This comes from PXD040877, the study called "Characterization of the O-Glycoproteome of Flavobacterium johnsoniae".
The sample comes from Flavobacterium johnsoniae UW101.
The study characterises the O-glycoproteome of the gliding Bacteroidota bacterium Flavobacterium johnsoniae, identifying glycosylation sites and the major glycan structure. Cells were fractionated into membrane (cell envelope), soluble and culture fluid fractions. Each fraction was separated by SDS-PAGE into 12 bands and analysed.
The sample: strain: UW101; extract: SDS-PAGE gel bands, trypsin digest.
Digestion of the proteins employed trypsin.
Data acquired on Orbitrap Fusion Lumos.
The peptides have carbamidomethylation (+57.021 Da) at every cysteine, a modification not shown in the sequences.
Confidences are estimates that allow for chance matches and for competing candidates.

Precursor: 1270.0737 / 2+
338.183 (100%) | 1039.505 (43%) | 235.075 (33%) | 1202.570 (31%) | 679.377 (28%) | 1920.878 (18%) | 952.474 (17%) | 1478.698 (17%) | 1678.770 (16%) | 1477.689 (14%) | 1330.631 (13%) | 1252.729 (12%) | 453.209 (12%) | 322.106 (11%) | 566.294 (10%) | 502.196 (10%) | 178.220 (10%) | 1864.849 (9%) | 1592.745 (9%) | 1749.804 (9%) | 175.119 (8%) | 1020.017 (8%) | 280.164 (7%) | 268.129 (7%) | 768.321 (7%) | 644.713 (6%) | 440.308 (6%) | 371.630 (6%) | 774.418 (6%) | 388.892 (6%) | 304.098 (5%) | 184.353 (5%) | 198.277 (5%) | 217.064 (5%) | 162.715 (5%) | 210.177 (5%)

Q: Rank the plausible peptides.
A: M(ox)SSPTVGNASNFQYSGTDIIDYR
Confidence: 0.99

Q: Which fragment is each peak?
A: y_1 (175.119); y_2 (338.183); y_3 (453.209); y_4 (566.294); y_5 (679.377); y_8 (952.474); y_9 (1039.505); y_10 (1202.570); y_11 (1330.631); y_12 (1477.689); y_14 (1678.770); y_15 (1749.804); y_17 (1920.878); b_2 (235.075); b_3 (322.106); b_2-H2O (217.064); b_3-H2O (304.098); b_5-H2O (502.196); y_12 13C (1478.698)

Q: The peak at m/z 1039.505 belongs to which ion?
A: You are looking at y_9 at m/z 1039.505, which corresponds to the last 9 residues (SGTDIIDYR), charge 1+.

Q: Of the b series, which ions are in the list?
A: b2 and b3.